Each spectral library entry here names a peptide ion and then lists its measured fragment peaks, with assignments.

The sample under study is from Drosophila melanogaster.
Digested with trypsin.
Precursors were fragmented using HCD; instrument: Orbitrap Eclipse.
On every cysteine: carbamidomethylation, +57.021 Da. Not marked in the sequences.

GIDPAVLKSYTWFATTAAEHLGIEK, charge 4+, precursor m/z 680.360
159.092	247	Imm-W
169.097	103	?
171.113	239	b2
173.092	38	?
173.128	243	?
175.119	75	?
185.092	104	?
185.164	52	?
199.133	63	?
201.123	120	?
213.086	37	?
227.200	64	?
228.134	42	?
235.144	533	?
246.156	69	?
256.129	37	?
258.145	187	a3
261.157	61	?
263.139	298	?
268.166	102	internal-PAV
276.156	63	y2
284.125	135	internal-DPA
286.140	93	b3
288.135	44	?
301.188	42	?
306.160	42	?
318.149	39	?
334.176	162	?
343.233	43	?
349.210	42	?
359.241	83	?
381.250	56	internal-PAVL
383.193	112	b4
405.214	49	?
435.274	50	?
446.261	82	y4
448.745	45	y8^2+
472.324	96	?
482.115	49	?
484.265	61	y9^2+
496.267	73	?
500.128	49	?
508.783	40	?
509.789	59	?
517.308	43	?
529.308	41	?
534.789	96	y10^2+
549.320	234	?
559.346	84	y5
566.328	50	?
585.312	127	y11^2+
598.854	83	?
620.830	173	y12^2+
652.346	47	?
654.841	46	?
658.404	193	?
685.357	46	y13-18^2+
694.363	97	y13^2+
696.403	96	y6
718.865	57	?
754.384	79	?
779.411	68	y21^3+
792.495	156	?
807.441	37	y7-18
812.098	88	?
821.422	41	?
825.445	104	y7
839.482	42	?
842.476	42	?
844.482	397	?
850.442	53	?
854.466	39	?
860.484	51	?
878.477	47	y8-18
896.482	213	y8
922.463	43	?
927.517	126	?
955.555	246	?
958.523	44	?
962.972	39	y17^2+
967.519	268	y9
975.514	78	?
991.519	251	?
1026.593	246	?
1027.023	79	y18^2+
1046.568	64	?
1068.570	168	y10
1097.630	999	?
1099.624	60	?
1133.602	42	?
1156.632	38	?
1161.620	358	?
1162.598	38	?
1169.615	236	y11
1177.630	43	?
1193.633	39	?
1196.703	54	?
1213.662	45	?
1240.652	191	y12
1387.723	68	y13
Estimated probability: 99%

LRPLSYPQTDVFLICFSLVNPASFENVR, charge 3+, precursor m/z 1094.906
169.097	22	internal-PA
173.128	22	internal-LS-28
175.119	62	y1
181.617	25	?
183.149	20	internal-PL-28
201.124	23	internal-LS
211.144	21	internal-PL
212.103	21	internal-NP
226.118	63	internal-PQ
233.165	44	internal-FL-28
253.166	88	b2-17
261.160	35	internal-FL
270.192	60	b2
274.121	36	internal-IC
274.188	33	y2
280.112	34	internal-CF-28
308.107	50	internal-CF
327.167	19	internal-PQT
330.180	20	?
377.128	142	internal-CFS-18
388.230	79	y3
395.138	78	internal-CFS
442.193	124	internal-PQTD
443.230	23	?
460.235	53	y8^2+
480.327	21	b4
490.212	66	?
508.222	27	internal-ICFS
517.272	61	y4
527.790	19	?
541.260	57	internal-PQTDV
567.360	41	b5
577.304	28	b10-18^2+
586.308	88	b10^2+
621.845	37	?
635.842	137	b11^2+
646.286	23	internal-PASFEN
652.834	24	?
660.334	20	?
664.339	78	y5
670.374	24	?
686.863	28	?
688.329	32	internal-PQTDVF
695.883	27	?
700.369	35	b12-18^2+
702.429	49	a6
709.376	208	b12^2+
730.424	175	b6
751.372	142	y6
751.921	33	?
756.911	21	b13-18^2+
765.918	212	b13^2+
773.416	22	?
800.930	19	?
801.412	27	?
822.404	45	y7
822.467	46	b14^2+
889.446	26	?
902.439	61	y8-17
902.978	25	?
919.461	940	y8
955.531	43	b8
988.489	19	?
1010.523	35	b17-18^2+
1015.492	50	y9-18
1016.483	76	y9-17
1033.503	999	y9
1034.380	24	?
1044.473	86	?
1056.587	20	b9
1114.563	22	y10-18
1125.813	21	?
1132.571	600	y10
1143.542	55	?
1146.559	23	?
1157.600	25	?
1171.608	235	b10
1237.624	21	?
1242.679	21	a11
1245.655	201	y11
1270.677	196	b11
1315.667	30	y12-17
1332.687	311	y12
1389.748	31	a12
1390.745	45	a12 isotope
1417.745	180	b12
1462.740	27	y13-17
1473.770	19	?
1479.757	176	y13
1502.832	79	a13
1530.828	226	b13
1577.795	21	?
1615.917	86	a14
1622.757	21	y14-17
1639.786	283	y14
1643.911	270	b14
1712.936	21	?
1752.869	76	y15
1803.948	24	b15
1865.971	25	?
Estimated probability: 99%

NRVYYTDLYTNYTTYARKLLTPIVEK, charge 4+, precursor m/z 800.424
159.091	141	?
171.113	67	?
173.128	171	?
175.119	59	?
181.616	53	?
183.113	67	?
183.149	80	?
185.128	48	?
185.164	48	?
186.123	62	?
189.087	50	?
197.128	47	?
201.123	117	?
204.134	47	?
211.144	66	?
213.159	69	?
215.139	55	?
216.098	103	?
222.123	74	?
226.118	56	?
228.134	121	?
229.155	43	?
240.134	104	?
242.150	43	?
244.165	65	?
250.118	255	?
258.145	97	y2-18
297.156	44	?
325.187	47	?
353.218	78	?
363.203	109	?
371.230	63	?
375.224	57	y3
477.245	299	?
533.280	67	b4
536.296	43	?
562.335	112	?
581.690	103	?
585.360	117	y5
587.350	43	?
590.329	223	?
656.361	152	?
658.375	42	?
661.341	77	?
686.409	46	y6
689.396	167	?
690.334	46	?
696.346	107	b5
699.342	182	?
713.094	70	?
715.941	45	y12^2+
716.445	46	y12^2+ isotope
745.770	66	?
746.434	51	?
749.359	62	?
751.105	84	?
751.439	999	?
757.112	80	?
757.443	834	?
766.461	97	y13^2+
788.464	143	?
791.441	57	?
791.934	113	?
794.138	500	?
796.419	85	?
797.398	46	b6
798.476	84	?
804.432	46	?
807.984	43	y14-18^2+
808.409	45	?
812.426	153	?
816.987	154	y14^2+
863.019	75	?
863.521	97	?
871.528	95	?
872.030	291	?
898.518	132	y15^2+
911.493	196	?
912.419	640	b7
930.915	43	?
931.405	53	?
941.540	84	?
955.540	247	y16^2+
974.530	46	?
997.556	89	y17-17^2+
1006.068	340	y17^2+
1010.558	285	?
1014.593	73	?
1025.504	475	b8
1033.536	44	?
1062.622	72	?
1070.582	143	?
1079.082	70	y18-17^2+
1087.595	136	y18^2+
1118.638	45	?
1123.647	125	?
1183.696	48	?
1188.566	95	b9
1237.688	212	?
1350.776	59	?
Estimated probability: 99%

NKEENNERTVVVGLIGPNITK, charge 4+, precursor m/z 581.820
159.091	31	?
169.061	26	?
171.113	40	?
171.149	25	?
173.128	27	?
175.119	45	?
185.165	47	?
186.087	50	?
187.144	29	?
197.128	26	?
199.180	78	?
200.139	25	?
201.123	35	?
209.092	32	?
212.103	57	?
215.139	30	?
226.118	30	b2-17
227.175	27	?
242.186	32	?
243.145	35	b2
248.160	38	y2
250.118	65	?
251.069	44	?
260.197	159	?
269.125	56	internal-GPN
278.114	148	?
283.141	33	?
286.674	56	y5^2+
310.158	47	?
325.187	40	internal-PNI
354.213	62	?
365.113	290	?
375.717	26	?
377.182	51	?
382.209	54	internal-IGPN
391.198	58	?
401.113	33	?
429.107	43	?
433.244	73	?
450.271	91	?
468.748	35	?
475.286	31	y4
483.154	87	?
483.256	31	?
500.180	555	?
519.291	29	?
525.291	44	?
528.175	210	?
537.303	999	?
558.256	40	b9^2+
572.339	175	y5
587.361	82	?
593.794	103	?
599.249	55	?
607.791	194	b10^2+
613.341	28	?
622.330	84	?
624.861	84	?
627.243	44	?
629.361	535	y6
636.309	29	?
636.371	506	?
643.327	86	?
645.876	30	?
648.815	34	b11-17^2+
657.325	202	b11^2+
673.145	94	?
673.393	92	?
685.836	58	?
686.347	47	?
686.859	29	?
692.854	26	?
697.911	48	?
698.161	63	?
698.400	108	?
706.859	45	b12^2+
721.368	26	?
726.861	40	b13-17^2+
728.375	28	?
735.370	288	b13^2+
742.376	42	?
742.444	182	y7
750.421	34	?
750.879	93	?
751.382	96	?
777.912	73	?
779.926	125	?
791.912	108	b14^2+
799.432	137	?
807.422	72	?
815.935	31	?
871.468	38	?
912.548	56	y9
913.477	117	?
936.488	76	?
1047.441	44	?
1064.469	48	?
1071.506	31	?
1227.593	52	?
1469.732	37	b13
Estimated probability: 99%

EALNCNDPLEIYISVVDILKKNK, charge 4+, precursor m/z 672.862
159.113	142	internal-SV-28
173.092	152	a2
173.128	160	internal-IS-28
175.118	111	?
177.112	95	?
183.076	87	b2-18
183.149	249	internal-PL-28
184.108	120	?
185.165	130	?
187.107	131	internal-SV
187.144	170	?
201.087	246	b2
201.123	89	internal-IS
211.144	210	internal-PL
213.087	255	internal-DP
213.148	302	?
215.139	391	internal-LE-28
226.119	114	?
227.201	93	?
228.134	184	internal-LN
232.112	137	?
242.186	143	internal-LK
243.134	241	internal-LE
249.159	596	internal-IY-28
261.158	197	y2
263.138	172	?
267.196	251	?
268.166	107	?
275.080	116	internal-NC
277.155	356	internal-IY
282.182	220	?
296.160	142	b3-18
312.155	165	?
340.186	306	internal-PLE
346.175	116	internal-YIS-18
351.252	110	?
364.188	132	internal-YIS
365.182	101	?
389.251	184	y3
390.108	156	internal-CND
395.293	102	?
396.274	207	?
406.197	163	internal-EIY
409.159	92	?
410.201	173	b4-18
445.244	100	?
457.687	411	?
487.122	118	?
504.150	277	internal-NCND
517.345	245	y4
528.841	168	y9^2+
539.283	106	?
563.352	88	y10-18^2+
570.235	197	b5-18
572.358	640	y10^2+
588.244	93	b5
600.206	117	?
617.234	123	?
618.865	111	?
619.043	89	?
620.395	114	?
624.709	124	y16^3+
628.900	731	y11^2+
630.427	211	y5
630.550	93	?
655.330	106	?
701.425	114	y12-18^2+
701.920	137	y12-17^2+
706.382	100	?
710.431	999	y12^2+
718.383	85	?
743.513	227	y6
766.973	566	y13^2+
782.276	152	?
799.302	446	b7-18
799.440	88	?
817.313	667	b7
822.489	259	y14-18^2+
831.493	790	y14^2+
858.538	542	y7
864.507	157	?
888.033	187	y15^2+
907.177	91	?
912.842	160	?
914.370	126	b8
936.562	285	y16^2+
937.062	361	y16^2+ isotope
946.198	220	?
957.607	521	y8
979.558	90	?
1010.429	87	b9-17
1017.565	92	?
1027.450	224	b9
1056.673	214	y9
1139.464	98	b10-17
1143.706	878	y10
1156.492	296	b10
1256.792	242	y11
1419.853	160	y12
1944.453	86	?
Estimated probability: 99%